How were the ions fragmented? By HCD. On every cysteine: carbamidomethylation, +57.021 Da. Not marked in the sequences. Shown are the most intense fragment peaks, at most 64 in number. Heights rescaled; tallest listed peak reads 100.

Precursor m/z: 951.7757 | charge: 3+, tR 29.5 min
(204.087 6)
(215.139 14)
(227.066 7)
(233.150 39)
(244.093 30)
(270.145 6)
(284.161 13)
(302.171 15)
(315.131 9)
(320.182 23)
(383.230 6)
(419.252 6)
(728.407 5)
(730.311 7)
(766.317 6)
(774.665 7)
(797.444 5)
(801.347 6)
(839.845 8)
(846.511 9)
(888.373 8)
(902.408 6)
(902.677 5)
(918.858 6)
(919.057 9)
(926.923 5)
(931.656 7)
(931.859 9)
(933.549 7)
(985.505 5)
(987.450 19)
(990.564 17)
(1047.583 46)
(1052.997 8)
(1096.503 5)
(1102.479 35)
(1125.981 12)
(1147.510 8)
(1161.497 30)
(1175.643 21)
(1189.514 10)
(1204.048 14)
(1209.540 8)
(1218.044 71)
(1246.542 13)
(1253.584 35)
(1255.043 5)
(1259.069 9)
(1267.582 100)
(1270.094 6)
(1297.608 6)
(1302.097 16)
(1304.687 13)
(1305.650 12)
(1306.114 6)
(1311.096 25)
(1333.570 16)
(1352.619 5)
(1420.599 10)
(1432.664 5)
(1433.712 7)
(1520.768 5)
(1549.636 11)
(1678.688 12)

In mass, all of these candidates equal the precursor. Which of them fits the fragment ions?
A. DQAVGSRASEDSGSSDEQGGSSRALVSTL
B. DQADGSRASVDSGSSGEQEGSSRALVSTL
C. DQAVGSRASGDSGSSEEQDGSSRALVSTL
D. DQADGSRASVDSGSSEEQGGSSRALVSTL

Candidate D. Tally of matched b and y ions: 21 for A, 25 for B, 14 for C and 31 for D.

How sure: 99%
Annotated peaks: 215.139: y2-H2O, 227.066: b2-NH3, 233.150: y2, 244.093: b2, 302.171: y3-H2O, 315.131: b3, 320.182: y3, 419.252: y4, 730.311: b7, 766.317: b16-H2O^2+, 801.347: b8, 839.845: b17^2+, 846.511: y8, 888.373: b9, 933.549: y9, 987.450: b10, 990.564: y10, 1047.583: y11, 1102.479: b11, 1125.981: b23^2+, 1161.497: b24^2+, 1175.643: y12, 1189.514: b12, 1209.540: b25-NH3^2+, 1218.044: b25^2+, 1246.542: b13, 1259.069: b26-NH3^2+, 1267.582: b26^2+, 1270.094: y26^2+, 1302.097: b27-H2O^2+, 1304.687: y13, 1311.096: b27^2+, 1333.570: b14, 1352.619: b28-H2O^2+, 1420.599: b15, 1433.712: y14, 1520.768: y15, 1549.636: b16, 1678.688: b17